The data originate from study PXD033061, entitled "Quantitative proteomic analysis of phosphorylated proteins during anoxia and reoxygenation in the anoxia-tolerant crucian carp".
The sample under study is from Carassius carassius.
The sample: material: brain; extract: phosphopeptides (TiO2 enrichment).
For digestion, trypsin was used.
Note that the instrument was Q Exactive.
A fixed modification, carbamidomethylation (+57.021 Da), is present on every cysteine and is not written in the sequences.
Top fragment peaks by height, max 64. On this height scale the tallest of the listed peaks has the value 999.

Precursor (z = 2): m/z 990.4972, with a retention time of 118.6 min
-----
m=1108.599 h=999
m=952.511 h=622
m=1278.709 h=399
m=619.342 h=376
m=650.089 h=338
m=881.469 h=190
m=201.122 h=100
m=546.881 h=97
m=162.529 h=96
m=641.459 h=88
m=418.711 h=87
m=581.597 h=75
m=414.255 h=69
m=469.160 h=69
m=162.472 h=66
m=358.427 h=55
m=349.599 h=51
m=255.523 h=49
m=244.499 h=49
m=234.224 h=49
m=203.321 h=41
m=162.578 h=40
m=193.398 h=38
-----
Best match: DLDQTEGLGVAYVSNSIAK, fairly high
PTMs: none
Elemental formula: C85H138N22O32
Theoretical neutral mass: 1978.9848 Da
Mass error: -2.5 ppm
Cleavages seen: 5 of 18
Protein match: Gelsolin (LOC113038690, A0A6P6IWD5)
Position in protein: 346-364
Neutral mass: 1978.980 Da
Order not fixed by the main ion series: D1-E6, G7-L8, G9-V10, Y12-V13, S14-K19
Identified fragments: 201.122 is a2; 619.342 is y6; 881.469 is y8; 952.511 is y9; 1108.599 is y11; 1278.709 is y13